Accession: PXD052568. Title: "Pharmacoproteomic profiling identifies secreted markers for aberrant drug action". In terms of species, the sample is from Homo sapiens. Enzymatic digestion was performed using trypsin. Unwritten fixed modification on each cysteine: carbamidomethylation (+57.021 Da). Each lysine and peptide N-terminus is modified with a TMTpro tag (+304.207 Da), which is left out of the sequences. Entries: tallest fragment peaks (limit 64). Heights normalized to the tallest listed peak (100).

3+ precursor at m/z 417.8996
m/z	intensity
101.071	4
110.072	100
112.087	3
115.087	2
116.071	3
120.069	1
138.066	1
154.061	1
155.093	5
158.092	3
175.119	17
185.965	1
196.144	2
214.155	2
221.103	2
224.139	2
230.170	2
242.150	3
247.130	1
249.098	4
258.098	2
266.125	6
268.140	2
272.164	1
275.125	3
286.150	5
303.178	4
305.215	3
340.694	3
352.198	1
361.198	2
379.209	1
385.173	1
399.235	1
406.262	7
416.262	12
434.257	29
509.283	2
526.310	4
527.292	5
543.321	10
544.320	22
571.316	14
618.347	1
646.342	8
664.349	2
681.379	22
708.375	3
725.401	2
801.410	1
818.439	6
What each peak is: 175.119 (y1 +R); 303.178 (y2 +Q); 416.262 (y3 +L); 544.320 (y4 +Q); 681.379 (y5 +H); 818.439 (y6 +H); 434.257 (b1 +E); 571.316 (b2 +H); 708.375 (b3 +H); 158.092 (y1-NH3); 286.150 (y2-NH3); 399.235 (y3-NH3); 526.310 (y4-H2O); 527.292 (y4-NH3); 664.349 (y5-NH3); 801.410 (y6-NH3); 406.262 (a1); 543.321 (a2); 214.155 (QL-CO internal); 242.150 (QL internal); 247.130 (HH-CO internal); 266.125 (HQ internal); 275.125 (HH internal); 379.209 (HQL internal); 101.071 (immonium Q); 110.072 (immonium H); 112.087 (immonium R-NH3); 305.215 (intact tag)
Suggested sequence: EHHQLQR (near certain, 99%)
Modifications: only the fixed ones
Theoretical neutral mass: 1250.6805 Da
Precursor error: -2.8 ppm
Source protein: Dehydrogenase/reductase SDR family member 2, mitochondrial (DHRS2, Q13268)
Organism: Homo sapiens